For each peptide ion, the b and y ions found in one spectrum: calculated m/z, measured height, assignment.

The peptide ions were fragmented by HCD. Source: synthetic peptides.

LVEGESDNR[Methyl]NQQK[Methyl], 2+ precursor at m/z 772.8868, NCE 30
602.29   100.0% y10++
666.81   91.0% y11++
815.45   58.0% y6
716.34   49.0% y12++
408.23   40.0% y6++
213.16   39.0% b2
1332.61   37.0% y11
509.26   18.0% y8++
1203.57   16.0% y10
1017.51   12.0% y8
161.13   9.0% y1
417.25   9.0% y3
289.19   8.0% y2

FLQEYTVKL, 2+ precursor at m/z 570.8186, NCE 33
880.48   100.0% y7
260.20   98.0% y2
752.42   55.0% y6
261.16   53.0% b2
623.38   41.0% y5
460.31   33.0% y4
359.27   25.0% y3
993.56   25.0% y8
389.22   19.0% b3
518.26   9.0% b4
132.10   8.0% y1
440.74   5.0% y7++
497.28   5.0% y8++
312.19   4.0% y5++
681.32   2.0% b5
782.37   2.0% b6

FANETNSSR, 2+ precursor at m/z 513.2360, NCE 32
807.36   100.0% y7
564.27   51.0% y5
878.40   36.0% y8
693.32   27.0% y6
175.12   24.0% y1
219.11   23.0% b2
463.23   21.0% y4
349.18   9.0% y3
333.16   6.0% b3
262.15   3.0% y2

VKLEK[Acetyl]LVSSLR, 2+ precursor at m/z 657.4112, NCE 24
1086.65   100.0% y9
607.88   41.0% y10++
228.17   36.0% b2
973.57   34.0% y8
561.34   22.0% y5
674.42   22.0% y6
844.53   21.0% y7
462.27   20.0% y4
543.83   19.0% y9++
852.56   19.0% b7
753.49   15.0% b6
375.24   11.0% y3
640.40   10.0% b5
341.25   6.0% b3
470.30   6.0% b4
939.59   6.0% b8

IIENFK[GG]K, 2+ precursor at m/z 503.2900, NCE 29
779.40   100.0% y5
147.11   48.0% y1
650.36   41.0% y4
892.49   34.0% y6
227.18   29.0% b2
389.25   23.0% y2
536.32   16.0% y3
446.75   11.0% y6++
617.33   10.0% b5
859.47   6.0% b6
390.21   2.0% y5++

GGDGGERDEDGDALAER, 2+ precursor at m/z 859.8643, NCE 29
745.33   100.0% y14++
559.32   41.0% y5
988.36   34.0% b10
731.37   33.0% y7
1160.41   29.0% b12
175.12   17.0% y1
1544.61   9.0% b16
623.79   7.0% y11++
975.44   7.0% y9
846.40   6.0% y8
1231.45   6.0% b13
744.29   5.0% b8
375.20   4.0% y3
1344.53   4.0% b14
304.16   2.0% y2
488.28   2.0% y4
616.23   2.0% b13++
802.84   2.0% y15++
873.33   2.0% b9
1090.46   2.0% y10
1415.57   2.0% b15
629.26   1.0% b7

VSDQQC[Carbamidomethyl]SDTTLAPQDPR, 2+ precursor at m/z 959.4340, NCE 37
272.17   100.0% y2
612.31   22.0% y5
683.35   10.0% y6
175.12   7.0% y1
998.53   4.0% y9
187.11   3.0% b2
796.43   3.0% y7
897.48   3.0% y8
1200.59   3.0% y11
1360.62   3.0% y12
430.19   2.0% b4
558.25   2.0% b5
1113.55   2.0% y10
302.13   1.0% b3

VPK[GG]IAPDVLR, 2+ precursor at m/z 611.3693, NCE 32
561.84   100.0% y9++
783.47   28.0% y7
670.39   26.0% y6
439.27   16.0% b3
599.35   12.0% y5
1025.61   12.0% y8
387.27   9.0% y3
513.31   7.0% y8++
175.12   5.0% y1
552.35   4.0% b4
197.13   3.0% b2
312.20   2.0% b5++
524.31   2.0% b9++
623.39   2.0% b5
835.47   2.0% b7
1122.66   2.0% y9

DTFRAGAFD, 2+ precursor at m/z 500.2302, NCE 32
719.35   100.0% b7
783.38   38.0% y7
134.04   34.0% y1
281.11   30.0% y2
648.31   18.0% b6
866.42   16.0% b8
636.31   12.0% y6
520.25   10.0% b4
217.08   8.0% b2
591.29   3.0% b5
324.66   2.0% b6++
360.18   2.0% b7++

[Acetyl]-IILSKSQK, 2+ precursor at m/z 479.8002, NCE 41
577.33   100.0% y5
362.20   90.0% y3
690.41   78.0% y6
269.19   36.0% b2
490.30   25.0% y4
147.11   21.0% y1
803.50   20.0% y7
275.17   16.0% y2
345.71   12.0% y6++
382.27   4.0% b3
402.25   4.0% y7++
289.17   3.0% y5++
469.30   1.0% b4

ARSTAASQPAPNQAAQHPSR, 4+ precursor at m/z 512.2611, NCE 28
553.28   100.0% y10++
637.32   58.0% y12++
773.39   28.0% b8
558.30   27.0% b6
359.20   14.0% y3
425.22   13.0% y12+++
487.26   12.0% b5
588.80   12.0% y11++
369.19   11.0% y10+++
645.33   11.0% b7
766.40   8.0% y7
279.65   7.0% b6++
323.17   7.0% b7++
496.26   7.0% y4
695.36   6.0% y6
387.20   4.0% b8++
435.73   4.0% b9++
504.75   4.0% y9++
624.32   4.0% y5
894.45   4.0% y8
1105.55   4.0% y10
471.24   2.0% b10++
544.27   2.0% y16+++
1008.50   2.0% y9
175.12   1.0% y1
416.23   1.0% b4
447.73   1.0% y8++
941.48   1.0% b10

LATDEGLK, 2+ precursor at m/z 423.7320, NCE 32
662.34   100.0% y6
733.37   84.0% y7
185.13   43.0% b2
446.26   43.0% y4
317.22   34.0% y3
147.11   27.0% y1
561.29   18.0% y5
260.20   12.0% y2
587.27   2.0% b6

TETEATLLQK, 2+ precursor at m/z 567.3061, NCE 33
231.10   100.0% b2
903.51   91.0% y8
673.42   48.0% y6
802.47   28.0% y7
388.26   24.0% y3
602.39   23.0% y5
275.17   18.0% y2
147.11   14.0% y1
501.34   14.0% y4
332.15   10.0% b3
1032.56   4.0% y9
452.26   3.0% y8++
461.19   2.0% b4
532.22   1.0% b5

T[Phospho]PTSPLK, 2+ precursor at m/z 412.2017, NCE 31
357.25   100.0% y3
147.11   91.0% y1
642.38   59.0% y6
321.69   50.0% y6++
444.28   39.0% y4
545.33   39.0% y5
260.20   15.0% y2
279.07   1.0% b2